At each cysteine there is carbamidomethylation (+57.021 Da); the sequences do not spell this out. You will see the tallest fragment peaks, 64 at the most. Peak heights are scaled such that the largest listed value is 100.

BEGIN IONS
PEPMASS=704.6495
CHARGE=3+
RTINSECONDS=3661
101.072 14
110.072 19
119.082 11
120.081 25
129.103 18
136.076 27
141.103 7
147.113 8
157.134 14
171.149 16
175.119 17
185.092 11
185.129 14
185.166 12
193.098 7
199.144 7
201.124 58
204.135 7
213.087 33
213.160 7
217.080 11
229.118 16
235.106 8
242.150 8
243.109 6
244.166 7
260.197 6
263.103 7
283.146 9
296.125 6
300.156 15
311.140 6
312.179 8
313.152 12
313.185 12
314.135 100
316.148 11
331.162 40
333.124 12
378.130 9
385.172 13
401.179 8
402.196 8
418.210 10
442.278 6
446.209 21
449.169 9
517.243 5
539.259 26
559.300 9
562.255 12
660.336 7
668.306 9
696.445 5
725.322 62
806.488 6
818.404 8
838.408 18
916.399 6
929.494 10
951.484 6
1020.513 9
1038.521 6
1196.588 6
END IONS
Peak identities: 136.076: Imm-Y; 175.119: y1; 201.124: a2; 229.118: b2; 300.156: internal IGE; 539.259: y5; 668.306: y6; 725.322: y7; 838.408: y8; 951.484: y9; 1020.513: y10-H2O; 1038.521: y10
Proposed sequence: DIT(+79.97)DNYGSKSLIGEGSYGR (unlikely); alternatively DITDNYGS(+79.97)KSLIGEGSYGR (unlikely); alternatively DITDNY(+79.97)GSKSLIGEGSYGR (unlikely); alternatively DITDNYGSKS(+79.97)LIGEGSYGR (unlikely)
The fragments leave the site open.
Neutral mass: 2110.927 Da

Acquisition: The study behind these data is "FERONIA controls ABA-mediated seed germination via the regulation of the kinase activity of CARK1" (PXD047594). The sample originates from Arabidopsis thaliana. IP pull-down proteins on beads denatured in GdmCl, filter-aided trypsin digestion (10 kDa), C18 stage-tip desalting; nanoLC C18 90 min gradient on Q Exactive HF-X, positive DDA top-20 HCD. Experimental condition: material: immunoprecipitated protein; extract: immunoprecipitation, tryptic digest. Proteins were cut into peptides with trypsin. The peptide ions were fragmented by HCD.